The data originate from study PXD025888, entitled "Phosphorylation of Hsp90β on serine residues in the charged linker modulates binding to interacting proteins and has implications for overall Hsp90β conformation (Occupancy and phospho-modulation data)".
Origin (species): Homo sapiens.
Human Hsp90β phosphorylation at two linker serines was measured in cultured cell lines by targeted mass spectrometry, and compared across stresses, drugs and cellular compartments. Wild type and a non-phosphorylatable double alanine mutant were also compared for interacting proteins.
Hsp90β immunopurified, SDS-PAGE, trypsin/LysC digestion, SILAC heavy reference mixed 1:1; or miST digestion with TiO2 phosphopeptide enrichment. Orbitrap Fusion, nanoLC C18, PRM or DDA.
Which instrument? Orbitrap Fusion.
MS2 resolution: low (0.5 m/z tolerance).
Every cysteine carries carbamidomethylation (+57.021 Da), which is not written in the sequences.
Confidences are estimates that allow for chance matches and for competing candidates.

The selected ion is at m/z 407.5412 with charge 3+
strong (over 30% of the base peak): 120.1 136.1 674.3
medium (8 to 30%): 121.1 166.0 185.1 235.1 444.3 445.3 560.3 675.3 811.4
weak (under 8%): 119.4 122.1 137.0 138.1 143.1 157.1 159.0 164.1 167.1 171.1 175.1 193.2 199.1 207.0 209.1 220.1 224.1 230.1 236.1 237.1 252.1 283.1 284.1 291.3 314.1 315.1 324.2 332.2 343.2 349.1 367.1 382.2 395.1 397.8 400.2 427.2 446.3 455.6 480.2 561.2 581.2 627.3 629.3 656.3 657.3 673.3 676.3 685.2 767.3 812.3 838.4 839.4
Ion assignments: y1 (185.1) | y2 (332.2) | y3 (445.3) | y4 (560.3) | y5 (674.3) | y6 (811.4) | y2-H2O (314.1) | y3-H2O (427.2) | a2 (283.1) | a3 (382.2) | Imm-F (120.1) | Imm-Y (136.1) | y3 isotope (446.3) | y4 isotope (561.2) | y5 isotope (675.3) | y6 isotope (812.3)
Call: FYVHNDIFR(+10)
Chance of being right: 99%
Other contenders: n/a
PTMs: a heavy SILAC label on R9; Elemental formula: C52[13C]6H79N11[15N]4O14; Mass error: +0.3 ppm; Matched intensity: 59%; Backbone bonds with an ion: 6 of 8; Source protein: Ras GTPase-activating protein-binding protein 1 (G3BP1, Q13283); Protein's organism: Homo sapiens; Neutral mass: 1219.602 Da; Residues whose order the peaks leave open: F1-V3